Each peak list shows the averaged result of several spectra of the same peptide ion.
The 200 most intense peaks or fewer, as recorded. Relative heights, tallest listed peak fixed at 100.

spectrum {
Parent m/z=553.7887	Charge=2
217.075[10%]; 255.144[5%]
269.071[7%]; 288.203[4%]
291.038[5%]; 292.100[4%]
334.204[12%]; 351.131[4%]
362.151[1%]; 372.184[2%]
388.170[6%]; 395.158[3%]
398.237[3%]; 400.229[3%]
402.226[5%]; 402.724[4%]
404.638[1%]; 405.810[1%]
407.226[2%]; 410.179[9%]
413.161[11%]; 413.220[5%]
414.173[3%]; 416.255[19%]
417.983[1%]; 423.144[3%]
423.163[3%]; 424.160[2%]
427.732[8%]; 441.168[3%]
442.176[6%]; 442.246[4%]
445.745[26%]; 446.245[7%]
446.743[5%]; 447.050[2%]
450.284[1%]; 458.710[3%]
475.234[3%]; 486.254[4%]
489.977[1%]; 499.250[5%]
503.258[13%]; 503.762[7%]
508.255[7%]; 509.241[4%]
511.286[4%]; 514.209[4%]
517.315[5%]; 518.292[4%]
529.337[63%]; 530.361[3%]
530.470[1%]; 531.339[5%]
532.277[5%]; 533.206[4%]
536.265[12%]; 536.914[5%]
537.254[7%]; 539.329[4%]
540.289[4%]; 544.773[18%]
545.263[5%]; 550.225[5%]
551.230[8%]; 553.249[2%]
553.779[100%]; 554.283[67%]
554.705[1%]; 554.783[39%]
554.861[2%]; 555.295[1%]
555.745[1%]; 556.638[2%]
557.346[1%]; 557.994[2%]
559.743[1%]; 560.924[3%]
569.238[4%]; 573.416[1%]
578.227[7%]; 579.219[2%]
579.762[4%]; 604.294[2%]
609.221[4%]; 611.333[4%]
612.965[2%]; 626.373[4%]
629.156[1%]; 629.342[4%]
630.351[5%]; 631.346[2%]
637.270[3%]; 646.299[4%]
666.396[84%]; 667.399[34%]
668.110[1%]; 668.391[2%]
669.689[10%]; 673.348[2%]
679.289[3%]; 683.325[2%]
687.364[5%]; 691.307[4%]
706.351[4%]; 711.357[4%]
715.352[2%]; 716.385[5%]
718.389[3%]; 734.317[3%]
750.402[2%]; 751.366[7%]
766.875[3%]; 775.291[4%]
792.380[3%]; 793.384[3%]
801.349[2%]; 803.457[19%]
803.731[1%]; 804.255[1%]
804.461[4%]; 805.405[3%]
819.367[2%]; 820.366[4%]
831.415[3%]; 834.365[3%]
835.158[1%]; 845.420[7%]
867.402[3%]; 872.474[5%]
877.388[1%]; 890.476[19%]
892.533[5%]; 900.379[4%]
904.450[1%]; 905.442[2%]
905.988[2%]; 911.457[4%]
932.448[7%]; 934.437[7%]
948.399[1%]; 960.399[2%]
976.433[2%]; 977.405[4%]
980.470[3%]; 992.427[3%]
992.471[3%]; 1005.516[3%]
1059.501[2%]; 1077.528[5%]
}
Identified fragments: y2 288.203; y3 416.255; y4 529.337; y5 666.396; y6 803.457; y6 2+ 402.226; y7 890.476; y7 2+ 445.745; y8 1005.516; y8 2+ 503.258; b2 217.075; b4 441.168; b5 578.227; b6 691.307; b7 819.367; b7 2+ 410.179; b8 932.448; y7-H2O 872.474; b4-H2O 423.163; b7-H2O 801.349; a5 550.225; a8 904.450; p-H2O 2+ 544.773; p-NH3 2+ 545.263; p 2+ 553.779; int SHH 362.151; int SHHL 475.234; y6 2+ M+1 402.724; y7 2+ M+1 446.245; y7 2+ M+2 446.743; y8 2+ M+1 503.762; p 2+ M+1 554.283; p 2+ M+2 554.783; y5 M+1 667.399; y5 M+2 668.391; y6 M+1 804.461
Putative IDs:
* TDSHHLQLR (very strong, 99%)
Mods: none | Calculated monoisotopic mass: 1105.5629 Da | Intensity explained: 60%

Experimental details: Species of origin: Zea mays. Fragmented using CID.